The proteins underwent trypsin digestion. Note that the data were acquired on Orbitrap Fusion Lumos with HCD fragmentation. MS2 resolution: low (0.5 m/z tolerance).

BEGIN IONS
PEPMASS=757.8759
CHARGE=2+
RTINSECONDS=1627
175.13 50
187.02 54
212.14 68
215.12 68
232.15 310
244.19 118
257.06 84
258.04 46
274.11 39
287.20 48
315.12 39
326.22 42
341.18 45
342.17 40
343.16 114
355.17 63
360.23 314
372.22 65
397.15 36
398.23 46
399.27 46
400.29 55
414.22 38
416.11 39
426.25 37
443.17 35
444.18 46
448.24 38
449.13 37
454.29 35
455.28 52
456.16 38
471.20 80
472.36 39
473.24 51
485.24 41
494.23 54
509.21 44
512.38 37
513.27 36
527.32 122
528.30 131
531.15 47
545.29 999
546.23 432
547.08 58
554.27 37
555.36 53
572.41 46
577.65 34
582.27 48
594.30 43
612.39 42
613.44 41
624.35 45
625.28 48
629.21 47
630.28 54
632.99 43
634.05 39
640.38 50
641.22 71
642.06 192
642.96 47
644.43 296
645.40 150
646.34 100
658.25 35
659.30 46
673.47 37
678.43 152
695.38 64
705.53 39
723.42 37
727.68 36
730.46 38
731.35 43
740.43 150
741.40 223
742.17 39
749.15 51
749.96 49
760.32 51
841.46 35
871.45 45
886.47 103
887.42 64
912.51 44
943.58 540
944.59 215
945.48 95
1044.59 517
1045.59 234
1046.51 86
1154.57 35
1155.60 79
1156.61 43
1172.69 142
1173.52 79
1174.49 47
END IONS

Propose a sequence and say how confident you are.
* VDQQTGEIVPTDGR	very high

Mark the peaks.
- y1, 175.13
- y2, 232.15
- y4, 448.24
- y5, 545.29
- y6, 644.43
- y8, 886.47
- y9, 943.58
- y10, 1044.59
- y11, 1172.69
- b3, 343.16
- b4, 471.20
- b5, 572.41
- b6, 629.21
- b8, 871.45
- y5-H2O, 527.32
- y5-NH3, 528.30
- y11-H2O, 1154.57
- y11-NH3, 1155.60
- y12-H2O 2+, 642.06
- b3-NH3, 326.22
- b4-NH3, 454.29
- b5-H2O, 554.27
- b7-NH3, 741.40
- a3, 315.12
- y7-NH3 or b7-H2O, 740.43
- y5 13C, 546.23
- y6 13C, 645.40
- y8 13C, 887.42
- y9 13C, 944.59
- y10 13C, 1045.59
- y11-NH3 13C, 1156.61
- y11 13C, 1173.52

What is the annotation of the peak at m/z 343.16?
Ion b3 is the peak at m/z 343.16: the first 3 residues (VDQ), charge 1+.